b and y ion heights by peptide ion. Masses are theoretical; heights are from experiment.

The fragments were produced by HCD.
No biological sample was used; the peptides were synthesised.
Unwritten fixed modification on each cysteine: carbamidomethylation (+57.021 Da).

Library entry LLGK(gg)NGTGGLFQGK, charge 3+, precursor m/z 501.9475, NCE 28
147.113 (rel. 8) y1
204.134 (rel. 32) y2
227.175 (rel. 53) b2
240.134 (rel. 3) y4^2
284.197 (rel. 3) b3
296.676 (rel. 6) y5^2
320.692 (rel. 1) b5^2
325.187 (rel. 2) y6^2
332.193 (rel. 22) y3
349.203 (rel. 1) b6^2
353.698 (rel. 4) y7^2
399.727 (rel. 3) b7^2
404.222 (rel. 4) y8^2
428.238 (rel. 1) b8^2
456.749 (rel. 1) b9^2
479.261 (rel. 59) y4
526.335 (rel. 3) b4
592.345 (rel. 14) y5
610.823 (rel. 21) y11^2
639.333 (rel. 99) y12^2
649.367 (rel. 30) y6
679.365 (rel. 2) b13^2
695.875 (rel. 48) y13^2
697.399 (rel. 5) b6
706.388 (rel. 100) y7
798.447 (rel. 3) b7
807.436 (rel. 15) y8
855.468 (rel. 1) b8
864.457 (rel. 24) y9
912.490 (rel. 4) b9
978.500 (rel. 35) y10
1025.574 (rel. 2) b10

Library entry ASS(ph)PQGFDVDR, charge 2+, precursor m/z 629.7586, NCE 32
175.119 (rel. 15) y1
290.146 (rel. 6) y2
389.214 (rel. 15) y3
418.698 (rel. 3) y7^2
467.225 (rel. 100) y8^2
504.241 (rel. 18) y4
651.310 (rel. 14) y5
708.331 (rel. 89) y6
836.390 (rel. 24) y7
933.442 (rel. 42) y8

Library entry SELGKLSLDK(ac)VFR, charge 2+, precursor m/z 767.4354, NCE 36
175.119 (rel. 12) y1
217.082 (rel. 47) b2
322.187 (rel. 8) y2
330.166 (rel. 8) b3
387.187 (rel. 7) b4
421.256 (rel. 3) y3
515.282 (rel. 3) b5
574.345 (rel. 10) y9^2
591.361 (rel. 37) y4
602.856 (rel. 5) y10^2
628.366 (rel. 12) b6
659.398 (rel. 3) y11^2
706.388 (rel. 17) y5
715.398 (rel. 1) b7
819.472 (rel. 22) y6
906.504 (rel. 97) y7
1019.588 (rel. 100) y8
1147.683 (rel. 15) y9
1204.705 (rel. 41) y10
1317.789 (rel. 9) y11